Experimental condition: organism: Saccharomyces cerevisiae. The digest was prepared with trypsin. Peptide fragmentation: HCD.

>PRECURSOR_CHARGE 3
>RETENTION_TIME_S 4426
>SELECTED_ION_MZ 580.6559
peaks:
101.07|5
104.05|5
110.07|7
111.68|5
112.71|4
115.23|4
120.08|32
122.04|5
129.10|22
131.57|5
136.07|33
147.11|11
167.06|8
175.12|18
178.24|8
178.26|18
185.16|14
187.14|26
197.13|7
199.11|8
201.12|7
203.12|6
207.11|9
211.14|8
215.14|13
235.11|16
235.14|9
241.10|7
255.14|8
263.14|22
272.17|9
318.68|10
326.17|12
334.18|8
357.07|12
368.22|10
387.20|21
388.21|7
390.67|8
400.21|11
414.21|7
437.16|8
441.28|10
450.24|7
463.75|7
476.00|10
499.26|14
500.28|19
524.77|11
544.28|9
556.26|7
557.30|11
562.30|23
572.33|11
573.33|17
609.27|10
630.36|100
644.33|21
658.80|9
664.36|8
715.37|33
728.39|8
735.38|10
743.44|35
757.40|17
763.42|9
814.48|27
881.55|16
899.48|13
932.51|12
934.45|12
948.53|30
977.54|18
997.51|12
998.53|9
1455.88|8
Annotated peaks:
110.07 immonium H
136.07 immonium Y
175.12 y1
235.14 y4-NH3 2+
255.14 y2-NH3
272.17 y2
463.75 b8 2+
499.26 b9 2+
573.33 y5
630.36 y6
664.36 b6
743.44 y7
763.42 b7
814.48 y8
977.54 y9
997.51 b9
Suggested sequence: NKHNAVVYAIGSTIPR
How sure: 99%
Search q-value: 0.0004; Order not shown by the fragments: N1-V6, S12-I14